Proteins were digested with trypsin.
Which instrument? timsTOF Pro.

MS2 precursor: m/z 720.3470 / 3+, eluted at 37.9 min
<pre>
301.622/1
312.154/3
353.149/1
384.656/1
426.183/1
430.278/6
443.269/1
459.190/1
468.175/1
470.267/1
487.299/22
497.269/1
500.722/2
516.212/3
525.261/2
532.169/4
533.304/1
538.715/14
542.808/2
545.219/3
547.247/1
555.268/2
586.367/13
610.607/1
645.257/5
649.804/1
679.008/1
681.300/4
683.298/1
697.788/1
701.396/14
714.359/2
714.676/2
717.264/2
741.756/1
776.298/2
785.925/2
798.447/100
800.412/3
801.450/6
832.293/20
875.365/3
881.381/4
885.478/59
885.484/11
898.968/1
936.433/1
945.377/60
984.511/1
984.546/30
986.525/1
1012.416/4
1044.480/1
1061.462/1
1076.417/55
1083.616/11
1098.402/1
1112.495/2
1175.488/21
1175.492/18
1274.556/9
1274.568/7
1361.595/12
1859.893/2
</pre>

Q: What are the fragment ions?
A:
b5^2	301.622
int PDV	312.154
y4	430.278
int LMVV	443.269
y5-17	470.267
y5	487.299
int PM(ox)GDD	532.169
y11-18^2	533.304
b9^2	538.715
b4	545.219
y6	586.367
int PM(ox)GDDL	645.257
b12^2	681.300
y7	701.396
prec-17^3	714.676
b6	717.264
y8	798.447
b7	832.293
b8-64	881.381
y9	885.478
b8	945.377
y10	984.546
b9-64	1012.416
b9	1076.417
y11	1083.616
b10	1175.488
b11	1274.556
b12	1361.595

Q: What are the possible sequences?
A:
#1 HYPM(ox)GDDLMVVSPDVGGVVR [confident, 99%]

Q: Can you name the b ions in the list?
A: b4, b5, b6, b7, b8, b9, b10, b11 and b12.

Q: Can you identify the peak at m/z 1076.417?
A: At m/z 1076.417: b9, corresponding to the first 9 residues (HYPMGDDLM), charge 1+.